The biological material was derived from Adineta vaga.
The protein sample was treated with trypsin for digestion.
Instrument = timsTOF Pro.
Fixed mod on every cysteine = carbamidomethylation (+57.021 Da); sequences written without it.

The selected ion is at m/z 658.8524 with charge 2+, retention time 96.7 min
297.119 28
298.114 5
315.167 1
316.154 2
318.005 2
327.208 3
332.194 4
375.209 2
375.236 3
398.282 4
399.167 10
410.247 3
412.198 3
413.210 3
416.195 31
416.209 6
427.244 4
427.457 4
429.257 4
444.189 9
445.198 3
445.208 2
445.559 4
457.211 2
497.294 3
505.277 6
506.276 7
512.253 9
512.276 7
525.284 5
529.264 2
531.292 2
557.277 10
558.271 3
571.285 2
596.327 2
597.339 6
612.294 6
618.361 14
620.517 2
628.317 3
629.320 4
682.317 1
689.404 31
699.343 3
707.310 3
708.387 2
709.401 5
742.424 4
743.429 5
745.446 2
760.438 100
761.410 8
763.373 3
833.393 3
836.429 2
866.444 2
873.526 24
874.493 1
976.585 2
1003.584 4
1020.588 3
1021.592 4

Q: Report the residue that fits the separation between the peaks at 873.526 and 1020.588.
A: The two peaks differ by 147.062; this matches phenylalanine (F), residue mass 147.068.

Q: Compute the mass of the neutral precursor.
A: (m/z − 1.00728) × 2 = 1315.690 Da.

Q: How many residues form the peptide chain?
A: It has 12 residues.

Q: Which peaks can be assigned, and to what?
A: 297.12 [b3], 416.20 [a4], 444.19 [b4], 505.28 [y4], 557.28 [b5], 618.36 [y5], 628.32 [b6], 682.32 [b7-NH3], 689.40 [y6], 699.34 [b7], 742.42 [y7-H2O], 760.44 [y7], 866.44 [b9-NH3], 873.53 [y8], 1020.59 [y9], 1021.59 [y9 isotope]

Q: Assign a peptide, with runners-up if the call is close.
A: (pyro)-QANFIAALATWK
Assignment confidence: 99%